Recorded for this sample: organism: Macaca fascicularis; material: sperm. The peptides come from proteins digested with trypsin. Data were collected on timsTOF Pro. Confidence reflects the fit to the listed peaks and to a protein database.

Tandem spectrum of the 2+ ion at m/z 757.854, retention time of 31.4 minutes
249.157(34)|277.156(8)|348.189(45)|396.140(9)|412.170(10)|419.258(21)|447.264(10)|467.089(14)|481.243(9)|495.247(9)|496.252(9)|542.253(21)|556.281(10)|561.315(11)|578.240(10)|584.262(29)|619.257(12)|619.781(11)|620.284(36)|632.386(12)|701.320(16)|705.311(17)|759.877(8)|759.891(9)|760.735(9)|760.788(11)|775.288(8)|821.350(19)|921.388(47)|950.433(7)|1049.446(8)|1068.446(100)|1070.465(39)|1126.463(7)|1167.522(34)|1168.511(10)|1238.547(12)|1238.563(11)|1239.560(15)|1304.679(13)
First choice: LYAVFTDYEHEK (confidence 99%)
Intensity explained: 61% | Backbone bonds with an ion: 8 of 11 | Observed mass: 1513.693 Da
Fragment matches: 249.157 = a2, 277.156 = b2, 348.189 = b3, 447.264 = b4, 481.243 = internal-YAVF, 542.253 = y4, 584.262 = y9^2, 619.781 = y10^2, 620.284 = b10^2, 701.320 = y11^2, 705.311 = y5, 921.388 = y7, 1068.446 = y8, 1167.522 = y9, 1238.563 = y10, 1239.560 = b10